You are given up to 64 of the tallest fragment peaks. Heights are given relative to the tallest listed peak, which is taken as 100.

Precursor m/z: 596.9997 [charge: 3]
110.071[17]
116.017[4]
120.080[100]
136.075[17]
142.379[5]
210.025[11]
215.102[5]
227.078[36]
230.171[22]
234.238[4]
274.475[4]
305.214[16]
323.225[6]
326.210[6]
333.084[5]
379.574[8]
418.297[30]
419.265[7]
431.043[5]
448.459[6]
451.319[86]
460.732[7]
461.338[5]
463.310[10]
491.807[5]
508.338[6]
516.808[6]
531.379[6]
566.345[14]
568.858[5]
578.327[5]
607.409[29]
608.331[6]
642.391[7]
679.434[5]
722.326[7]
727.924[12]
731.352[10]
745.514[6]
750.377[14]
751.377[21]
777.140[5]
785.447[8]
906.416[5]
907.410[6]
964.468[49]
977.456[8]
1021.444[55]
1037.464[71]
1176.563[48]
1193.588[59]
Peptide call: [TMTpro]-LC[Carbamidomethyl]GDVDFAGVK[TMTpro] [confident, 98%]
Modified residues: a TMTpro tag on the N-terminus, carbamidomethylation on C2 and a TMTpro tag on K11; Mass error: +2.0 ppm; Explained intensity: 37%; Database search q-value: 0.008; Neutral mass: 1787.977 Da
Ion assignments:
immonium F: 120.08
intact tag: 305.21
internal-C[Carbamidomethyl]GD: 333.08
b_1: 418.30
y_1: 451.32
b_2: 578.33
y_3: 607.41
b_4: 750.38
b_6: 964.47

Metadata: The digest was prepared with trypsin. MS/MS acquired on Orbitrap Exploris 480. Where isotope peaks gave a fragment's charge, it was converted to its singly charged m/z.